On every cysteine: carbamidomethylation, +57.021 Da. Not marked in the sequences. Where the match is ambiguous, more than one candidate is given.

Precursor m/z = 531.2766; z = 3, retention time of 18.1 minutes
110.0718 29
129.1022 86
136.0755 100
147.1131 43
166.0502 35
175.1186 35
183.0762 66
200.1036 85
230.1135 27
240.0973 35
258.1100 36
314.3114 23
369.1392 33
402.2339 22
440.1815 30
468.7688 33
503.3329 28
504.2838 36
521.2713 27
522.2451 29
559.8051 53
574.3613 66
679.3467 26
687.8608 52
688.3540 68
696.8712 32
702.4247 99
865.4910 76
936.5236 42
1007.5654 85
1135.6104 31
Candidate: AQQEQAAYQASLRK (almost certain, 99%)
PTMs: none | Chemical formula: C67H110N22O23 | Monoisotopic mass: 1590.8114 Da | Precursor mass error: -2.2 ppm | Backbone bonds with an ion: 9 of 13 | Protein: Transforming acidic coiled-coil-containing protein 2 (Tacc2, Q9JJG0) | Residues: 1100-1113 | Organism: Mus musculus | Measured neutral mass: 1590.808 Da | Residues the ladder does not order: A1-Q2, Q3-E4, S11-R13
Fragment ions: [(147.11, "y1"), (503.33, "y4"), (574.36, "y5"), (702.42, "y6"), (865.49, "y7"), (936.52, "y8"), (468.77, "y8(2+)"), (1007.57, "y9"), (504.28, "y9(2+)"), (1135.61, "y10"), (696.87, "y12(2+)"), (200.10, "b2"), (129.10, "y1-H2O"), (559.81, "y10-NH3(2+)"), (687.86, "y12-H2O(2+)"), (688.35, "y12-NH3(2+)"), (183.08, "b2-NH3"), (440.18, "b4-NH3"), (230.11, "internal QE-CO"), (240.10, "internal QE-H2O"), (258.11, "internal QE"), (136.08, "imm(Y)")]

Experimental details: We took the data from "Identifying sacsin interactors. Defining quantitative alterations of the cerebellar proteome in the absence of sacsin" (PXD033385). The study covers Homo sapiens and Mus musculus. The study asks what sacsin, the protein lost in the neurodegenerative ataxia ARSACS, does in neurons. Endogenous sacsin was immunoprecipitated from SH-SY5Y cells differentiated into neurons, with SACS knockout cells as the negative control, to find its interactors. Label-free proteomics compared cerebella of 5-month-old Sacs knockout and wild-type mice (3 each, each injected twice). Conditions of this sample: strain: C57BL/6; material: cerebellum; genotype: Sacs knockout; extract: whole tissue lysate (8 M urea); method: Orbitrap Exploris 480. Proteolysis: trypsin. Fragmentation by HCD.